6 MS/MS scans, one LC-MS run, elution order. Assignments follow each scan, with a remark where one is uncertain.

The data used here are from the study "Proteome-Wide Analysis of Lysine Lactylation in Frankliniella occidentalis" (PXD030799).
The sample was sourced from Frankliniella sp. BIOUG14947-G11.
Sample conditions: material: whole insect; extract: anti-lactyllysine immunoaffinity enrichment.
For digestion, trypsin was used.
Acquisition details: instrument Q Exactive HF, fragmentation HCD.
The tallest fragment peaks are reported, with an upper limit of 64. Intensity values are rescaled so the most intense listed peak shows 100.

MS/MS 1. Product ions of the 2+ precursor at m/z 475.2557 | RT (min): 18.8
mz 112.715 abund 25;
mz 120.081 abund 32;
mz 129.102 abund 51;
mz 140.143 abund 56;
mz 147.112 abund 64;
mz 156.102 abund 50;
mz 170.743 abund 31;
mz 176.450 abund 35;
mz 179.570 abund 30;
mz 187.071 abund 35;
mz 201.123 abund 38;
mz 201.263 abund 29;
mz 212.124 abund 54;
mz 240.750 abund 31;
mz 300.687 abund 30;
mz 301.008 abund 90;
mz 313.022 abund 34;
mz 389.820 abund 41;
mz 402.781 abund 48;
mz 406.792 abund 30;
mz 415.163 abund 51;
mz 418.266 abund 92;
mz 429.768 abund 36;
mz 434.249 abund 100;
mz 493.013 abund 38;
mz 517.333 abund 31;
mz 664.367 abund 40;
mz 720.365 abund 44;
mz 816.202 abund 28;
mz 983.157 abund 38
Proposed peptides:
1) EGVM(ox)VAK(lac)K (0.90)
Formula: C40H72N10O14S | Monoisotopic mass: 948.4950 Da | Precursor error: +1.9 ppm
Fragment ions:
mz 112.715 abund 25 (n/a);
mz 120.081 abund 32 (n/a);
mz 129.102 abund 51 (y1-H2O);
mz 140.143 abund 56 (n/a);
mz 147.112 abund 64 (y1);
mz 156.102 abund 50 (n/a);
mz 170.743 abund 31 (n/a);
mz 176.450 abund 35 (n/a);
mz 179.570 abund 30 (n/a);
mz 187.071 abund 35 (b2);
mz 201.123 abund 38 (n/a);
mz 201.263 abund 29 (n/a);
mz 212.124 abund 54 (n/a);
mz 240.750 abund 31 (n/a);
mz 300.687 abund 30 (n/a);
mz 301.008 abund 90 (n/a);
mz 313.022 abund 34 (n/a);
mz 389.820 abund 41 (n/a);
mz 402.781 abund 48 (n/a);
mz 406.792 abund 30 (n/a);
mz 415.163 abund 51 (b4-H2O);
mz 418.266 abund 92 (y3);
mz 429.768 abund 36 (n/a);
mz 434.249 abund 100 (n/a);
mz 493.013 abund 38 (n/a);
mz 517.333 abund 31 (y4);
mz 664.367 abund 40 (y5);
mz 720.365 abund 44 (n/a);
mz 816.202 abund 28 (n/a);
mz 983.157 abund 38 (n/a)

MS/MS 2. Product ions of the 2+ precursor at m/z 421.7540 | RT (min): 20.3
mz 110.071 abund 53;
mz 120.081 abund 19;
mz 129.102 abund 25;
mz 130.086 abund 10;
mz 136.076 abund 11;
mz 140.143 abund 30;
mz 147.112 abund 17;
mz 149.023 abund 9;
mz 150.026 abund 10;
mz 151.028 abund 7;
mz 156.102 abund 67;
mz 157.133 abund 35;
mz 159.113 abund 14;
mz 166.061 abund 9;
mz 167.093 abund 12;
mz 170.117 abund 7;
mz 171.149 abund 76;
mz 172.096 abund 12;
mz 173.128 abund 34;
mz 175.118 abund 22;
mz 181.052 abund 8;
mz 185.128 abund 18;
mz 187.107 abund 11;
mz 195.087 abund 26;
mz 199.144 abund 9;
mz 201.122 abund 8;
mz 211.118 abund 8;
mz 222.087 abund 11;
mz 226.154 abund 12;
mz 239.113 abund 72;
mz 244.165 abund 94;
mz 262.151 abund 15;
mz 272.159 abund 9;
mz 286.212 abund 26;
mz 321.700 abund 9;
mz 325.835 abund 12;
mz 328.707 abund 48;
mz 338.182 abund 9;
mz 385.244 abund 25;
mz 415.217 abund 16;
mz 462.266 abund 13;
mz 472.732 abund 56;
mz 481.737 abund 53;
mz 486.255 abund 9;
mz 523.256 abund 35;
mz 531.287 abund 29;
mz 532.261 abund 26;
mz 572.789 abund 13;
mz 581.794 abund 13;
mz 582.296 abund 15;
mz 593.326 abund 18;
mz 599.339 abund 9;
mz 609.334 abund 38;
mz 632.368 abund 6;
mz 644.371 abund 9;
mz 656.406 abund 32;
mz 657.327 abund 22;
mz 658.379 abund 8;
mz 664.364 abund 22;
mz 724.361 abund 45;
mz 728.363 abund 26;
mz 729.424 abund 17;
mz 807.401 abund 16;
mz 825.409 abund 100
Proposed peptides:
1) IAK(lac)VDPK (0.40)
Fragment ions:
mz 110.071 abund 53 (n/a);
mz 120.081 abund 19 (n/a);
mz 129.102 abund 25 (y1-H2O);
mz 130.086 abund 10 (y1-NH3);
mz 136.076 abund 11 (n/a);
mz 140.143 abund 30 (n/a);
mz 147.112 abund 17 (y1);
mz 149.023 abund 9 (n/a);
mz 150.026 abund 10 (n/a);
mz 151.028 abund 7 (n/a);
mz 156.102 abund 67 (n/a);
mz 157.133 abund 35 (a2);
mz 159.113 abund 14 (n/a);
mz 166.061 abund 9 (n/a);
mz 167.093 abund 12 (n/a);
mz 170.117 abund 7 (n/a);
mz 171.149 abund 76 (n/a);
mz 172.096 abund 12 (n/a);
mz 173.128 abund 34 (n/a);
mz 175.118 abund 22 (n/a);
mz 181.052 abund 8 (n/a);
mz 185.128 abund 18 (b2);
mz 187.107 abund 11 (n/a);
mz 195.087 abund 26 (n/a);
mz 199.144 abund 9 (n/a);
mz 201.122 abund 8 (n/a);
mz 211.118 abund 8 (n/a);
mz 222.087 abund 11 (n/a);
mz 226.154 abund 12 (y2-H2O);
mz 239.113 abund 72 (n/a);
mz 244.165 abund 94 (y2);
mz 262.151 abund 15 (n/a);
mz 272.159 abund 9 (n/a);
mz 286.212 abund 26 (n/a);
mz 321.700 abund 9 (n/a);
mz 325.835 abund 12 (n/a);
mz 328.707 abund 48 (n/a);
mz 338.182 abund 9 (n/a);
mz 385.244 abund 25 (b3);
mz 415.217 abund 16 (n/a);
mz 462.266 abund 13 (n/a);
mz 472.732 abund 56 (n/a);
mz 481.737 abund 53 (n/a);
mz 486.255 abund 9 (n/a);
mz 523.256 abund 35 (n/a);
mz 531.287 abund 29 (n/a);
mz 532.261 abund 26 (n/a);
mz 572.789 abund 13 (n/a);
mz 581.794 abund 13 (n/a);
mz 582.296 abund 15 (n/a);
mz 593.326 abund 18 (n/a);
mz 599.339 abund 9 (b5);
mz 609.334 abund 38 (n/a);
mz 632.368 abund 6 (n/a);
mz 644.371 abund 9 (n/a);
mz 656.406 abund 32 (n/a);
mz 657.327 abund 22 (n/a);
mz 658.379 abund 8 (y5);
mz 664.364 abund 22 (n/a);
mz 724.361 abund 45 (n/a);
mz 728.363 abund 26 (n/a);
mz 729.424 abund 17 (n/a);
mz 807.401 abund 16 (n/a);
mz 825.409 abund 100 (n/a)

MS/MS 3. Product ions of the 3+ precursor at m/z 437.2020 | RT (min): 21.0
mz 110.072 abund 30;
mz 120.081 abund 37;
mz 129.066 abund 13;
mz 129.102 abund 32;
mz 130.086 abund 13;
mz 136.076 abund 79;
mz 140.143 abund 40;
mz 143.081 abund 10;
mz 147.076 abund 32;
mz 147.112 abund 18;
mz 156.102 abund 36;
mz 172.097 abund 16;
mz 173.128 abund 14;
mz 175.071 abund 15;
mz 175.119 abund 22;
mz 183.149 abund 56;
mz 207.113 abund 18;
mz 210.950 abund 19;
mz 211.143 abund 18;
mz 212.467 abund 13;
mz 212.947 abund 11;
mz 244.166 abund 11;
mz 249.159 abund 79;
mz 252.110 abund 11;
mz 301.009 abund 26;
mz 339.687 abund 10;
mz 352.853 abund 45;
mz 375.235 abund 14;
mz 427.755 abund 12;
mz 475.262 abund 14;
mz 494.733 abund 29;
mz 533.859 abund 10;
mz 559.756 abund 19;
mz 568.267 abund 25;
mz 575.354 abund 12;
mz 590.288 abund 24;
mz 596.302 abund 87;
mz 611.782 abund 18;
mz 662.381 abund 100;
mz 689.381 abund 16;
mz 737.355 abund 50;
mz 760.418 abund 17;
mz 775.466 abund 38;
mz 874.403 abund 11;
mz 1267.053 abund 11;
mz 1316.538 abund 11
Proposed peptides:
1) SSFNHFDK(cm)NR (0.75)
Fragment ions:
mz 110.072 abund 30 (immonium H);
mz 120.081 abund 37 (immonium F);
mz 129.066 abund 13 (n/a);
mz 129.102 abund 32 (n/a);
mz 130.086 abund 13 (n/a);
mz 136.076 abund 79 (n/a);
mz 140.143 abund 40 (n/a);
mz 143.081 abund 10 (n/a);
mz 147.076 abund 32 (a2);
mz 147.112 abund 18 (n/a);
mz 156.102 abund 36 (n/a);
mz 172.097 abund 16 (n/a);
mz 173.128 abund 14 (n/a);
mz 175.071 abund 15 (b2);
mz 175.119 abund 22 (y1);
mz 183.149 abund 56 (n/a);
mz 207.113 abund 18 (n/a);
mz 210.950 abund 19 (n/a);
mz 211.143 abund 18 (n/a);
mz 212.467 abund 13 (n/a);
mz 212.947 abund 11 (n/a);
mz 244.166 abund 11 (n/a);
mz 249.159 abund 79 (n/a);
mz 252.110 abund 11 (n/a);
mz 301.009 abund 26 (n/a);
mz 339.687 abund 10 (n/a);
mz 352.853 abund 45 (n/a);
mz 375.235 abund 14 (n/a);
mz 427.755 abund 12 (n/a);
mz 475.262 abund 14 (y3);
mz 494.733 abund 29 (y7++);
mz 533.859 abund 10 (n/a);
mz 559.756 abund 19 (y8-NH3++);
mz 568.267 abund 25 (y8++);
mz 575.354 abund 12 (n/a);
mz 590.288 abund 24 (y4);
mz 596.302 abund 87 (n/a);
mz 611.782 abund 18 (y9++);
mz 662.381 abund 100 (n/a);
mz 689.381 abund 16 (n/a);
mz 737.355 abund 50 (y5);
mz 760.418 abund 17 (n/a);
mz 775.466 abund 38 (n/a);
mz 874.403 abund 11 (n/a);
mz 1267.053 abund 11 (n/a);
mz 1316.538 abund 11 (n/a)

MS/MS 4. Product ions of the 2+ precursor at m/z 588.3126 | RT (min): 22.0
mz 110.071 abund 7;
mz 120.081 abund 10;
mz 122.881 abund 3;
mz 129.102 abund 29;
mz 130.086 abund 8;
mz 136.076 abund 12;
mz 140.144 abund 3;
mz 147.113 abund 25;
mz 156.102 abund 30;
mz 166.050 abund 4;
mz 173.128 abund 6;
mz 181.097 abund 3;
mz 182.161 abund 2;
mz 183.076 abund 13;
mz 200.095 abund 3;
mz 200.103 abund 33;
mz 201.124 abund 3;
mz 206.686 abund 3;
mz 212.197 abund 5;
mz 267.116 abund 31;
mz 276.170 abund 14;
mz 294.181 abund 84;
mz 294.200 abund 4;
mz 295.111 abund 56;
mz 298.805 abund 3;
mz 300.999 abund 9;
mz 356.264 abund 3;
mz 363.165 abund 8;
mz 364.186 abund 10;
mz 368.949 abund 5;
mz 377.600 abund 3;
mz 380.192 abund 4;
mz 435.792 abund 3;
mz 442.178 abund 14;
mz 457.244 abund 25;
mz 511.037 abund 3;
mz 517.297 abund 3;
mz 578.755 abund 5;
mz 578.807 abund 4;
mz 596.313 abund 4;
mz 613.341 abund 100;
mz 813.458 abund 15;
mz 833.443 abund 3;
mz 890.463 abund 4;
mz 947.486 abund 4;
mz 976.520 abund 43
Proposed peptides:
1) AQYK(lac)PGQGVR (0.40)
Fragment ions:
mz 110.071 abund 7 (n/a);
mz 120.081 abund 10 (n/a);
mz 122.881 abund 3 (n/a);
mz 129.102 abund 29 (n/a);
mz 130.086 abund 8 (n/a);
mz 136.076 abund 12 (immonium Y);
mz 140.144 abund 3 (n/a);
mz 147.113 abund 25 (n/a);
mz 156.102 abund 30 (n/a);
mz 166.050 abund 4 (n/a);
mz 173.128 abund 6 (n/a);
mz 181.097 abund 3 (n/a);
mz 182.161 abund 2 (n/a);
mz 183.076 abund 13 (b2-NH3);
mz 200.095 abund 3 (n/a);
mz 200.103 abund 33 (b2);
mz 201.124 abund 3 (n/a);
mz 206.686 abund 3 (n/a);
mz 212.197 abund 5 (n/a);
mz 267.116 abund 31 (n/a);
mz 276.170 abund 14 (n/a);
mz 294.181 abund 84 (n/a);
mz 294.200 abund 4 (n/a);
mz 295.111 abund 56 (n/a);
mz 298.805 abund 3 (n/a);
mz 300.999 abund 9 (n/a);
mz 356.264 abund 3 (n/a);
mz 363.165 abund 8 (b3);
mz 364.186 abund 10 (n/a);
mz 368.949 abund 5 (n/a);
mz 377.600 abund 3 (n/a);
mz 380.192 abund 4 (n/a);
mz 435.792 abund 3 (n/a);
mz 442.178 abund 14 (n/a);
mz 457.244 abund 25 (n/a);
mz 511.037 abund 3 (n/a);
mz 517.297 abund 3 (n/a);
mz 578.755 abund 5 (n/a);
mz 578.807 abund 4 (n/a);
mz 596.313 abund 4 (y6-NH3);
mz 613.341 abund 100 (y6);
mz 813.458 abund 15 (y7);
mz 833.443 abund 3 (n/a);
mz 890.463 abund 4 (n/a);
mz 947.486 abund 4 (n/a);
mz 976.520 abund 43 (y8)

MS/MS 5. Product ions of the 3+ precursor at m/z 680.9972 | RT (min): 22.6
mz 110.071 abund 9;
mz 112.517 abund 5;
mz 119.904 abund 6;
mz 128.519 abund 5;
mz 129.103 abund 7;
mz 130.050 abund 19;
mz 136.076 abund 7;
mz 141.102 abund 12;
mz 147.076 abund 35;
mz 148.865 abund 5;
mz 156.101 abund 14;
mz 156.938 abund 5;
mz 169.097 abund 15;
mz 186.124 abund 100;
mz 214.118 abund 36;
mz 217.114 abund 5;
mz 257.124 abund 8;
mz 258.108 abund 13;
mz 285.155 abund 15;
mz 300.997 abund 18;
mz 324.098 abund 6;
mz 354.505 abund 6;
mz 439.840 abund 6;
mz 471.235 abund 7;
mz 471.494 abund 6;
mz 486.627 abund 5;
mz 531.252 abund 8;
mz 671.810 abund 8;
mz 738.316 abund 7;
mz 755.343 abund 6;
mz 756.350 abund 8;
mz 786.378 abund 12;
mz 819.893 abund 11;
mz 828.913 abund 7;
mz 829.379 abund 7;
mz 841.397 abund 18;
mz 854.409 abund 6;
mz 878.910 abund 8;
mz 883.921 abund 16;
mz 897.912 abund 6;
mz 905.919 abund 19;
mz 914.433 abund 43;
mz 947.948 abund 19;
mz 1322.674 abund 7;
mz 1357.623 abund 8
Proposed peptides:
1) NVAVYHK(lac)DSTVSHQQQQ (0.90)
Formula: C86H133N27O31 | Monoisotopic mass: 2039.9661 Da | Precursor error: +1.8 ppm | From protein: Allergen Cr-PI-like (LOC113214392, A0A6J1TCU3) | Protein positions: 695-711
Fragment ions:
mz 110.071 abund 9 (immonium H);
mz 112.517 abund 5 (n/a);
mz 119.904 abund 6 (n/a);
mz 128.519 abund 5 (n/a);
mz 129.103 abund 7 (n/a);
mz 130.050 abund 19 (y1-NH3);
mz 136.076 abund 7 (immonium Y);
mz 141.102 abund 12 (n/a);
mz 147.076 abund 35 (y1);
mz 148.865 abund 5 (n/a);
mz 156.101 abund 14 (n/a);
mz 156.938 abund 5 (n/a);
mz 169.097 abund 15 (n/a);
mz 186.124 abund 100 (a2);
mz 214.118 abund 36 (b2);
mz 217.114 abund 5 (n/a);
mz 257.124 abund 8 (y2-H2O);
mz 258.108 abund 13 (y2-NH3);
mz 285.155 abund 15 (b3);
mz 300.997 abund 18 (n/a);
mz 324.098 abund 6 (n/a);
mz 354.505 abund 6 (n/a);
mz 439.840 abund 6 (n/a);
mz 471.235 abund 7 (AVYH internal);
mz 471.494 abund 6 (n/a);
mz 486.627 abund 5 (n/a);
mz 531.252 abund 8 (y4);
mz 671.810 abund 8 (n/a);
mz 738.316 abund 7 (y6-NH3);
mz 755.343 abund 6 (y6);
mz 756.350 abund 8 (n/a);
mz 786.378 abund 12 (n/a);
mz 819.893 abund 11 (b14++);
mz 828.913 abund 7 (n/a);
mz 829.379 abund 7 (y13++);
mz 841.397 abund 18 (n/a);
mz 854.409 abund 6 (y7);
mz 878.910 abund 8 (y14++);
mz 883.921 abund 16 (b15++);
mz 897.912 abund 6 (n/a);
mz 905.919 abund 19 (y15-NH3++);
mz 914.433 abund 43 (y15++);
mz 947.948 abund 19 (b16++);
mz 1322.674 abund 7 (n/a);
mz 1357.623 abund 8 (y11)

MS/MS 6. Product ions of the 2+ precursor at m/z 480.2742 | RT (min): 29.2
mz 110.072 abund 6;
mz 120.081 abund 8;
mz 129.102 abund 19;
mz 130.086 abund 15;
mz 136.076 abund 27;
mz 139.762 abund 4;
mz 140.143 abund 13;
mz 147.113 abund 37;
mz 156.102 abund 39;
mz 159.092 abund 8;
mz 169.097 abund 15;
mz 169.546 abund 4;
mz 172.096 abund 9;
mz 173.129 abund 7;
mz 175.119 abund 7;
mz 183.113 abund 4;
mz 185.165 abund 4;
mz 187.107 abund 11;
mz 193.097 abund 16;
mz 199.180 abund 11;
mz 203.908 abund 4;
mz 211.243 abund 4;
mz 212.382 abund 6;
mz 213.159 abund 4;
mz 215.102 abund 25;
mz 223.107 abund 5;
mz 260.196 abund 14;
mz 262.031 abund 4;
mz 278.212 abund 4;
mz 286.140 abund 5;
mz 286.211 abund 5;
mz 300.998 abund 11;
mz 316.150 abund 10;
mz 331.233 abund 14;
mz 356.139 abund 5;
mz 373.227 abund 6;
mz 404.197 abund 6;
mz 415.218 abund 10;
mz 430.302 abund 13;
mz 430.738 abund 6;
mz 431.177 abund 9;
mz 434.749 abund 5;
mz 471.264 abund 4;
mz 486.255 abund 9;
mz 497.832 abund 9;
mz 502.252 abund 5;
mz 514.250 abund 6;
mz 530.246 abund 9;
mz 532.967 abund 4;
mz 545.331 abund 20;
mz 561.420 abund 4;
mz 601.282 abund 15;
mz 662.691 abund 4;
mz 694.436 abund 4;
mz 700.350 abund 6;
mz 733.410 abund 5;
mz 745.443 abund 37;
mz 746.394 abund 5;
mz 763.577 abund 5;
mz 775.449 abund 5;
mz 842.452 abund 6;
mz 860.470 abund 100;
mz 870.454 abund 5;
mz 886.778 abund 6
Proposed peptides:
1) VDK(lac)DVAIK (0.90)
Formula: C42H74N10O15 | Monoisotopic mass: 958.5335 Da | Precursor error: +0.3 ppm
Fragment ions:
mz 110.072 abund 6 (n/a);
mz 120.081 abund 8 (n/a);
mz 129.102 abund 19 (y1-H2O);
mz 130.086 abund 15 (y1-NH3);
mz 136.076 abund 27 (n/a);
mz 139.762 abund 4 (n/a);
mz 140.143 abund 13 (n/a);
mz 147.113 abund 37 (y1);
mz 156.102 abund 39 (n/a);
mz 159.092 abund 8 (n/a);
mz 169.097 abund 15 (n/a);
mz 169.546 abund 4 (n/a);
mz 172.096 abund 9 (n/a);
mz 173.129 abund 7 (n/a);
mz 175.119 abund 7 (n/a);
mz 183.113 abund 4 (n/a);
mz 185.165 abund 4 (n/a);
mz 187.107 abund 11 (a2);
mz 193.097 abund 16 (n/a);
mz 199.180 abund 11 (n/a);
mz 203.908 abund 4 (n/a);
mz 211.243 abund 4 (n/a);
mz 212.382 abund 6 (n/a);
mz 213.159 abund 4 (n/a);
mz 215.102 abund 25 (b2);
mz 223.107 abund 5 (n/a);
mz 260.196 abund 14 (y2);
mz 262.031 abund 4 (n/a);
mz 278.212 abund 4 (n/a);
mz 286.140 abund 5 (DVA internal);
mz 286.211 abund 5 (n/a);
mz 300.998 abund 11 (n/a);
mz 316.150 abund 10 (DK(lac) internal);
mz 331.233 abund 14 (y3);
mz 356.139 abund 5 (n/a);
mz 373.227 abund 6 (y6++);
mz 404.197 abund 6 (n/a);
mz 415.218 abund 10 (b3);
mz 430.302 abund 13 (y4);
mz 430.738 abund 6 (y7++);
mz 431.177 abund 9 (DK(lac)D internal);
mz 434.749 abund 5 (n/a);
mz 471.264 abund 4 (parent-H2O++);
mz 486.255 abund 9 (K(lac)DVA internal);
mz 497.832 abund 9 (n/a);
mz 502.252 abund 5 (a4);
mz 514.250 abund 6 (n/a);
mz 530.246 abund 9 (b4);
mz 532.967 abund 4 (n/a);
mz 545.331 abund 20 (y5);
mz 561.420 abund 4 (n/a);
mz 601.282 abund 15 (n/a);
mz 662.691 abund 4 (n/a);
mz 694.436 abund 4 (n/a);
mz 700.350 abund 6 (b6);
mz 733.410 abund 5 (n/a);
mz 745.443 abund 37 (y6);
mz 746.394 abund 5 (n/a);
mz 763.577 abund 5 (n/a);
mz 775.449 abund 5 (n/a);
mz 842.452 abund 6 (n/a);
mz 860.470 abund 100 (y7);
mz 870.454 abund 5 (n/a);
mz 886.778 abund 6 (n/a)